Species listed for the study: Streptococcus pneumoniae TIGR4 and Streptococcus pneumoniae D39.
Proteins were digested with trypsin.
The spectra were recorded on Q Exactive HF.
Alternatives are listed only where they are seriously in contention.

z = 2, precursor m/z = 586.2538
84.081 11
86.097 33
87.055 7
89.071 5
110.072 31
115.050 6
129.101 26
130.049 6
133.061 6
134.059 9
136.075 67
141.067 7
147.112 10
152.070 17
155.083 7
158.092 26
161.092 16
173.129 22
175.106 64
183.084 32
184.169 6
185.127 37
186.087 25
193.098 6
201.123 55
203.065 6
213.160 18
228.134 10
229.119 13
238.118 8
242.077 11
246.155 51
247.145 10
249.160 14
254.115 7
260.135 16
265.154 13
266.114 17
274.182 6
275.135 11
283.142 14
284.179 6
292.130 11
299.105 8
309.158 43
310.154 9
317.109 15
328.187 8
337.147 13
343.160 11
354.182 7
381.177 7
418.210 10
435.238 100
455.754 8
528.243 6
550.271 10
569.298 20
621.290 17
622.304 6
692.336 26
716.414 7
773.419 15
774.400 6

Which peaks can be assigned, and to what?
mz,ion
435.238,y3
550.271,y4
621.290,y5
692.336,y6
203.065,b2
317.109,b4
158.092,y1-17
418.210,y3-17
242.077,b3-18
292.130,int(GYA)
136.075,immonium Y

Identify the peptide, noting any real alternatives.
DSGGYAADPYR
Probability correct: 0.99

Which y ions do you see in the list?
y3, y4, y5 and y6.